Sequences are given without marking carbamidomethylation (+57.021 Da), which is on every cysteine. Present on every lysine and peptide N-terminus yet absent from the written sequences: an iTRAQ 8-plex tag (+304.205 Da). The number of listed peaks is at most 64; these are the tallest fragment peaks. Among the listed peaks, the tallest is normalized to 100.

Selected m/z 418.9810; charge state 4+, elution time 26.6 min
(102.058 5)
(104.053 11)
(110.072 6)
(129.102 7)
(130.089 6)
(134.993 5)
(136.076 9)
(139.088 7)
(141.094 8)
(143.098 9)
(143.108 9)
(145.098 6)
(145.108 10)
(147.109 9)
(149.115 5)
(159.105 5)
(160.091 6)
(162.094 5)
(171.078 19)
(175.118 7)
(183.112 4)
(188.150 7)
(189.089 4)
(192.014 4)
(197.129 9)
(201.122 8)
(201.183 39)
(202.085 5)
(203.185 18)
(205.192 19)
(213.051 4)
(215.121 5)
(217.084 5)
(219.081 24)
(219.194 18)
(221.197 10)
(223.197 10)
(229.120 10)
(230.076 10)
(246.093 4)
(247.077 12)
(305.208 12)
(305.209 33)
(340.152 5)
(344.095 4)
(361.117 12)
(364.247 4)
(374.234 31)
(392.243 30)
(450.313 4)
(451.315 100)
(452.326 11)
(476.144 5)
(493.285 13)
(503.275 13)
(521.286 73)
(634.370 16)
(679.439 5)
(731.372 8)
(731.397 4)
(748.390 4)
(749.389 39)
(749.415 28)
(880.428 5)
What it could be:
* SEIDMNDIK (99%)
Modifications: only the fixed ones
Chemical formula: C57[13C]14H121N17[15N]2O24S
Monoisotopic mass: 1671.8963 Da
Precursor mass error: -0.8 ppm
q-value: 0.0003
Protein match: Annexin (ANXA1, A0ABI7YAP7)
Position in protein: 323-331
Taxon: Felis catus
Assigned peaks: 104.053 -> imm M | 305.209 -> tag ion | 361.117 -> int. DMN | 364.247 -> a1 | 392.243 -> b1 | 451.315 -> y1 | 476.144 -> int. DMND | 493.285 -> a2 | 503.275 -> b2-H2O | 521.286 -> b2 | 634.370 -> b3 | 749.389 -> b4 | 880.428 -> b5

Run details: Organism(s): Felis catus. Cats were orally infected with Toxoplasma gondii PRU cysts or given PBS, and six organs were harvested on day 7 post-infection. iTRAQ 8-plex proteomics compared infected and control cats in each organ. Experimental condition: time: 7 days post-infection. The proteins had been digested by trypsin. For these measurements the instrument was TripleTOF 5600.